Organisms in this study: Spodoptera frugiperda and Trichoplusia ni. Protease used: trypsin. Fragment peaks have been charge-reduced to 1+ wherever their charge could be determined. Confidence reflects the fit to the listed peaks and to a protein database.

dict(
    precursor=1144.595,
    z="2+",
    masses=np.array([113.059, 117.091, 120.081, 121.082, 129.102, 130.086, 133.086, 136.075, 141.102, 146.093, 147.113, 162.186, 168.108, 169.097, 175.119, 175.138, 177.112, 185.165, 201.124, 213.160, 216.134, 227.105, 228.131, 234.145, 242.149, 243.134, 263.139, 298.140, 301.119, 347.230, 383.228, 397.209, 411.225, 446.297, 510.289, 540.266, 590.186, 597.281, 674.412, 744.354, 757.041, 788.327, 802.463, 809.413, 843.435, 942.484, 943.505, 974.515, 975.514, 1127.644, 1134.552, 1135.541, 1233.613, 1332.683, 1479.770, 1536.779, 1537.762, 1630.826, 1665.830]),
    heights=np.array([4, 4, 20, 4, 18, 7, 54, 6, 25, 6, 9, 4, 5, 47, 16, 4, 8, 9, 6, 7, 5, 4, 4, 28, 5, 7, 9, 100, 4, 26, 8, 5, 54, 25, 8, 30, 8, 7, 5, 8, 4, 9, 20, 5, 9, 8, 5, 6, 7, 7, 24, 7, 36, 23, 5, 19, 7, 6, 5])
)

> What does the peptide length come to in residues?
22 residues.

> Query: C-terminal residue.
K, lysine.

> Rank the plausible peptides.
VLPAELEGFVVC[+57.0215]GDGAEVVLSK - 0.99

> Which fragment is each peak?
147.113 y1 +K, 234.145 y2 +S, 347.230 y3 +L, 446.297 y4 +V, 674.412 y6 +EV, 802.463 y8 +GA, 974.515 y10 +GD, 1134.552 y11 +C[+57.0215], 1233.613 y12 +V, 1332.683 y13 +V, 1479.770 y14 +F, 1536.779 y15 +G, 1665.830 y16 +E, 213.160 b2 +VL, 510.289 b5 +PAE, 129.102 y1-H2O, 130.086 y1-NH3, 216.134 y2-H2O, 185.165 a2, 298.140 int(PAE), 411.225 int(LPAE), 540.266 int(PAELE), 120.081 imm. F, 975.514 y10 isotope

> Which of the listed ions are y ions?
y1, y2, y3, y4, y6, y8, y10, y11, y12, y13, y14, y15 and y16.

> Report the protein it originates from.
Complement component 1 Q subcomponent-binding protein, mitochondrial isoform X1 (LOC118269064, A0A9R0D4C4, Spodoptera frugiperda), residues 119 to 140; number of other genes with the same peptide: 1.

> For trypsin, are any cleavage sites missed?
No site was missed.

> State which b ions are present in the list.
b2 and b5.